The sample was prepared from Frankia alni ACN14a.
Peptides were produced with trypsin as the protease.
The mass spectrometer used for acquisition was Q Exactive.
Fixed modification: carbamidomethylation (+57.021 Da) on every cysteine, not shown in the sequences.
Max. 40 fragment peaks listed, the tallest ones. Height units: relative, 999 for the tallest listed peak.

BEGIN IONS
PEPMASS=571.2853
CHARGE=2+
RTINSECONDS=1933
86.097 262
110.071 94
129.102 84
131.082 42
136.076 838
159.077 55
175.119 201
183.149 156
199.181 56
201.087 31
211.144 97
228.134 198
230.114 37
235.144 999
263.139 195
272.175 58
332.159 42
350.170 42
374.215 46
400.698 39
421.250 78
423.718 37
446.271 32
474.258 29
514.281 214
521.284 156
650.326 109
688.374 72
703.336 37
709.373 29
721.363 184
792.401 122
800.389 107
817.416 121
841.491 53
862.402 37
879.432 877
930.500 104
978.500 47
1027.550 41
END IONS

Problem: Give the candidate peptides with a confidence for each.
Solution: YVSAAEFAQR (0.99)

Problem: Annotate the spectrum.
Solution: 131.082 (internal SA-CO) | 136.076 (immonium Y) | 159.077 (internal SA) | 175.119 (y1+) | 201.087 (internal AE) | 230.114 (internal SAA) | 235.144 (a2+) | 263.139 (b2+) | 332.159 (b3-H2O+) | 350.170 (b3+) | 374.215 (y3+) | 521.284 (y4+) | 650.326 (y5+) | 721.363 (y6+) | 792.401 (y7+) | 862.402 (y8-NH3+) | 879.432 (y8+) | 978.500 (y9+)

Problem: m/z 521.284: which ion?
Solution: m/z 521.284 = y4+; the last 4 residues (FAQR), charge 1+.

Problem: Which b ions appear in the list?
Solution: b2 and b3.